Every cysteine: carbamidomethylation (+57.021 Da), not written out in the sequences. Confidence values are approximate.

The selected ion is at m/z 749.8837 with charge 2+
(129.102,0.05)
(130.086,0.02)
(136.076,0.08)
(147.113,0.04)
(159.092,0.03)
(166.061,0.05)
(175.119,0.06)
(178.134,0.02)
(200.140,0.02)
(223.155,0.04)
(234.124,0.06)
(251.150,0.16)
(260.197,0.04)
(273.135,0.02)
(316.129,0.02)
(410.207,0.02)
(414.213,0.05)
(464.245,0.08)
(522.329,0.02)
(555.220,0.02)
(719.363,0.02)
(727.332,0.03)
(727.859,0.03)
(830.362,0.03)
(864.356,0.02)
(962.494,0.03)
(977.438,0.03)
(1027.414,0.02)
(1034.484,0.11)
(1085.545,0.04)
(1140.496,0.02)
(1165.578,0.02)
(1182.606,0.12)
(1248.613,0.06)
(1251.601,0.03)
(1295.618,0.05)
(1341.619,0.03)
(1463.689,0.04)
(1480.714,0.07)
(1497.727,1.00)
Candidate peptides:
#1 LHYSN[Deamidated]DVFYVLK | highly likely
Theoretical neutral mass: 1497.7504 Da; Bonds covered: 7 of 11; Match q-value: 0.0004; Observed mass: 1497.753 Da
Fragment annotation: y1 147.113, y2 260.197, y4 522.329, y9 1085.545, y10 1248.613, b2 251.150, b3 414.213, b7 830.362, b8 977.438, b9 1140.496, y1-H2O 129.102, y1-NH3 130.086, a2 223.155, VFY internal 410.207, imm(Y) 136.076

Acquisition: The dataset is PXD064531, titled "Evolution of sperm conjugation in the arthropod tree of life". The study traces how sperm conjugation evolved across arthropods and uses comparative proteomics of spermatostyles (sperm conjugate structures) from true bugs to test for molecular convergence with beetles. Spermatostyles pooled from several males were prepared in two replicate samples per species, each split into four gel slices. Recorded for this sample: organism: Cuerna striata; material: spermatostyles (pooled from several males); extract: SDS-PAGE gel slice, in-gel tryptic digest; fraction: gel slice 4. The proteins had been digested by trypsin. MS instrument: Orbitrap Fusion Lumos.